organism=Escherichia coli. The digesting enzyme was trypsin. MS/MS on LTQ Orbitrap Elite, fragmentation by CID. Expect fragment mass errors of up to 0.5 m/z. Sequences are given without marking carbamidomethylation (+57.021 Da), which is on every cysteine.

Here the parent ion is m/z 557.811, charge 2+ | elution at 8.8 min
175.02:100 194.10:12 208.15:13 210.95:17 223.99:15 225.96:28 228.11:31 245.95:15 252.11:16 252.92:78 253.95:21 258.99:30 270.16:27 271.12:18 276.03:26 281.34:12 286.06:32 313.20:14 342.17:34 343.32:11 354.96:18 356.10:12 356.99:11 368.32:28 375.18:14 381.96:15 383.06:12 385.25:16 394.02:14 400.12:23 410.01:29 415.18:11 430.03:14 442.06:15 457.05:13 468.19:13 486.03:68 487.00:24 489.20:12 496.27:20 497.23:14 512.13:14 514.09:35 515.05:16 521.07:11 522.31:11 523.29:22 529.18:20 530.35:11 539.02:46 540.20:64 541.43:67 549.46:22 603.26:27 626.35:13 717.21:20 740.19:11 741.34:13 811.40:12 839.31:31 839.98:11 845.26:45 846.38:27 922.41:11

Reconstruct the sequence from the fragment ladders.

The neutral mass is 1113.607 Da for the 2+ precursor at m/z 557.811.

y-ion series, C-terminus onward, starting at 19.018 (water plus a proton):
y1 175.02: +156.00 = R
y2 276.03: +101.01 = T
y3 375.18: +99.15 = V
y4 489.20: +114.02 = N
y ion 603.26: +114.06 = a mass that would fit N, or G + G
y ion 717.21: +113.95 = N
y ion 845.26: +128.05 = K/Q
End of the y ladder to MH+: 269.35 = maybe L/I + R; order not shown

Take a proton (1.007) as the start and read the b series from the N-terminus:
b2 270.16: +269.15 = maybe L/I + R; order not shown
b4 512.13: +241.97 = maybe E + L/I, or K/Q + N; order not shown
b ion 626.35: +114.22 = a mass that would fit N, or G + G
b ion 740.19: +113.84 = N
b ion 839.31: +99.12 = V
Going from the last b ion to the whole peptide (MH+ minus water): 257.29 = maybe A + W, or C(+57.02) + P, or E + K/Q, or R + T; order not shown

Partial sequence: [269.15](K/Q)N[114.22]NVTR.

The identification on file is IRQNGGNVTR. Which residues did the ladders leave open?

269.15 Da is IR, whose residues add up to 269.185.
114.22 Da is GG, whose residues add up to 114.043.
Whole peptide: calculated 1113.600 Da, measured 1113.607.

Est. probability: 99%
Labelled peaks:
175.02	y1
252.11	b2-H2O
258.99	y2-NH3
270.16	b2
276.03	y2
375.18	y3
489.20	y4
512.13	b4
529.18	y5-NH3
603.26	y6
626.35	b6
717.21	y7
740.19	b7
839.31	b8
845.26	y8
846.38	y8 M+1
922.41	b9-H2O